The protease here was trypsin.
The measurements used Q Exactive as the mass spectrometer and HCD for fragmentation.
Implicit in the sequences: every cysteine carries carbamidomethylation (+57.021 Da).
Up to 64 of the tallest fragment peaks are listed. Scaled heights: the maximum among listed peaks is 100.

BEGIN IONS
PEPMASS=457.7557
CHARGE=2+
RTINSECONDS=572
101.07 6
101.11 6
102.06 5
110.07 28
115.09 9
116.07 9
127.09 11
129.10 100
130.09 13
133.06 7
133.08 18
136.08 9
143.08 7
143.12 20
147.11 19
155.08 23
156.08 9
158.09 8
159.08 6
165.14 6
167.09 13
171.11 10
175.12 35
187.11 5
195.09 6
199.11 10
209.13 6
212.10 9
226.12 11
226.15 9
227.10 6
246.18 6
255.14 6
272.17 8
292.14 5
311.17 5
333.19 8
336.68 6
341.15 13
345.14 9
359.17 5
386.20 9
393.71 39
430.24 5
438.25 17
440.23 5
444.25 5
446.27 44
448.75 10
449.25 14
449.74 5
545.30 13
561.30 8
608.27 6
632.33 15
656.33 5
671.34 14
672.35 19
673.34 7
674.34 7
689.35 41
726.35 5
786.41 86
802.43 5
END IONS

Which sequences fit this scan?
1. KPGADLGTR | secure

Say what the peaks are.
a1+ 101.11
internal-PG-CO 127.09
internal-LG-CO 143.12
internal-PG 155.08
y1-NH3+ 158.09
internal-GT 159.08
internal-LG 171.11
y1+ 175.12
b2-NH3+ 209.13
b5-H2O++ 226.12
b2+ 226.15
b7-H2O++ 311.17
y3+ 333.19
internal-PGAD 341.15
y8++ 393.71
y4+ 446.27
parent-H2O++ 448.75
y5+ 561.30
y6+ 632.33
y7-H2O+ 671.34
y7+ 689.35
y8+ 786.41

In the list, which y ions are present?
y1, y3, y4, y5, y6, y7 and y8.

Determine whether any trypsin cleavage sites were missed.
No missed sites.

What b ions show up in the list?
b2.